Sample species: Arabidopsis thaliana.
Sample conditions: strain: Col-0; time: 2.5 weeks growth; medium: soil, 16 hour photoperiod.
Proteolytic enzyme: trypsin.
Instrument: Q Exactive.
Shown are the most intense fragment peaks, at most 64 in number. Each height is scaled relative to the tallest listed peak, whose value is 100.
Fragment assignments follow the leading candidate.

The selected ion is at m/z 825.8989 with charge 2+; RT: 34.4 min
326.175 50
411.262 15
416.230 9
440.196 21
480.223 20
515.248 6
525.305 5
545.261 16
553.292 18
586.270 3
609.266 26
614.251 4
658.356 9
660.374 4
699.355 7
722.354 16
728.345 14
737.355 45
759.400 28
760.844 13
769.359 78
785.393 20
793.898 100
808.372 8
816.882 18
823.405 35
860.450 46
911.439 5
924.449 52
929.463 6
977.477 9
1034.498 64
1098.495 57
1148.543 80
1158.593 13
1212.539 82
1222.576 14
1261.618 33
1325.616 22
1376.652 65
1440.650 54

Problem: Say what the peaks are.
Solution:
793.898 p-CH4SO++
1212.539 y10+
1148.543 y10-CH4SO+
769.359 y13++
1376.652 y12-CH4SO+
1034.498 y9-CH4SO+
1098.495 y9+
1440.650 y12+
924.449 y8+
326.175 b3+
860.450 y8-CH4SO+
737.355 y13-CH4SO++
823.405 y7+
1261.618 y11-CH4SO+
759.400 y7-CH4SO+
609.266 y5+
1325.616 y11+
480.223 y4+
816.882 p-H2O++
553.292 b5+
722.354 y6+
760.844 y13-NH3++
658.356 y6-CH4SO+
911.439 b8-H2O+
525.305 a5+

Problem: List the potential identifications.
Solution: LPDLNC[Propionamide]TTIESAM[Oxidation]R, highly likely, 90%

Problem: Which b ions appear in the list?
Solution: b3 and b5.